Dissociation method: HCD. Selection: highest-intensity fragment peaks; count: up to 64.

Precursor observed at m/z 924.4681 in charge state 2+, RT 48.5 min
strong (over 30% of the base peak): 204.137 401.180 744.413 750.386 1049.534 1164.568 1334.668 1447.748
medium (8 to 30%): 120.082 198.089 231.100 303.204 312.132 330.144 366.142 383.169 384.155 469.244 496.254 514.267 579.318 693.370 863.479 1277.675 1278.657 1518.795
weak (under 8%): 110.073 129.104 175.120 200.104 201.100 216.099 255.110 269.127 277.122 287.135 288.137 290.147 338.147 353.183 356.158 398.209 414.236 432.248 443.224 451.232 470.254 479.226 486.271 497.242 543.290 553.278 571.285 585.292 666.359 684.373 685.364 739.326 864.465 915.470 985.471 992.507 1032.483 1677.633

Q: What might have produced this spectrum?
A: GGSQALGLDGEIGNFEVGK
Posterior probability: 0.99
Next best: nothing close

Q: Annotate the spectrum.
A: y13 at 1334.668 | y7 at 750.386 | y11 at 1164.568 | y10 at 1049.534 | y14 at 1447.748 | b5 at 401.180 | y2 at 204.137 | y8 at 863.479 | y3 at 303.204 | b6-H2O at 496.254 | y5 at 579.318 | b6 at 514.267 | b5-H2O at 383.169 | b5-NH3 at 384.155 | int SQ-H2O at 198.089 | b4 at 330.144 | y15 at 1518.795 | immonium F at 120.082 | y6 at 693.370 | b4-H2O at 312.132 | y4 at 432.248 | b8 at 684.373 | int SQ at 216.099 | b6-NH3 at 497.242 | b7 at 571.285 | y1-H2O at 129.104 | y9 at 992.507 | b7-H2O at 553.278 | int SQA-H2O at 269.127 | b8-H2O at 666.359 | b11 at 985.471 | a7 at 543.290 | a6 at 486.271 | int FE at 277.122 | prec-H2O(2+) at 915.470 | int SQA at 287.135 | int QA at 200.104 | y4-H2O at 414.236

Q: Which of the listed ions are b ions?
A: b4, b5, b6, b7, b8 and b11.